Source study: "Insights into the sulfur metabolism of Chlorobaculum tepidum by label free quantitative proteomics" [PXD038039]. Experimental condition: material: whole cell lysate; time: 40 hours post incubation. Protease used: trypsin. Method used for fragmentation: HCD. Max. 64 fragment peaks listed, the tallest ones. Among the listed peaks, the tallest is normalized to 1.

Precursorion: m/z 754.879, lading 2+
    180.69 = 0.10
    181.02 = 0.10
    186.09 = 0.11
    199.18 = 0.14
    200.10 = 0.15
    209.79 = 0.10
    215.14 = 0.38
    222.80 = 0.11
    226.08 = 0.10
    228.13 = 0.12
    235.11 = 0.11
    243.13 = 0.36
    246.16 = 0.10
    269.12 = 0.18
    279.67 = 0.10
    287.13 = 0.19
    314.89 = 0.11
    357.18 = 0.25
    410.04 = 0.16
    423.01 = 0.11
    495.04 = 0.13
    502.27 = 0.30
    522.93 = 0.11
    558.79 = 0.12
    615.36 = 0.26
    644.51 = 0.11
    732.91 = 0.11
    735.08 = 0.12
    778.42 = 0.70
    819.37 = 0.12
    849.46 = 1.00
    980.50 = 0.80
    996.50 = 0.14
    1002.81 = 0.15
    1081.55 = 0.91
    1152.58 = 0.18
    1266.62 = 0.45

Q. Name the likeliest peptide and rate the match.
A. LENATMAYLGQAAR
Match probability: 99%
Alternative assignments: none

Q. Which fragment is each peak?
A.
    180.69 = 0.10 [n/a]
    181.02 = 0.10 [n/a]
    186.09 = 0.11 [internal NA]
    199.18 = 0.14 [n/a]
    200.10 = 0.15 [internal QA]
    209.79 = 0.10 [n/a]
    215.14 = 0.38 [a2]
    222.80 = 0.11 [n/a]
    226.08 = 0.10 [n/a]
    228.13 = 0.12 [n/a]
    235.11 = 0.11 [internal AY]
    243.13 = 0.36 [b2]
    246.16 = 0.10 [y2]
    269.12 = 0.18 [internal NAT-H2O]
    279.67 = 0.10 [n/a]
    287.13 = 0.19 [internal NAT]
    314.89 = 0.11 [n/a]
    357.18 = 0.25 [b3]
    410.04 = 0.16 [n/a]
    423.01 = 0.11 [n/a]
    495.04 = 0.13 [n/a]
    502.27 = 0.30 [y5]
    522.93 = 0.11 [n/a]
    558.79 = 0.12 [n/a]
    615.36 = 0.26 [y6]
    644.51 = 0.11 [n/a]
    732.91 = 0.11 [n/a]
    735.08 = 0.12 [n/a]
    778.42 = 0.70 [y7]
    819.37 = 0.12 [n/a]
    849.46 = 1.00 [y8]
    980.50 = 0.80 [y9]
    996.50 = 0.14 [n/a]
    1002.81 = 0.15 [n/a]
    1081.55 = 0.91 [y10]
    1152.58 = 0.18 [y11]
    1266.62 = 0.45 [y12]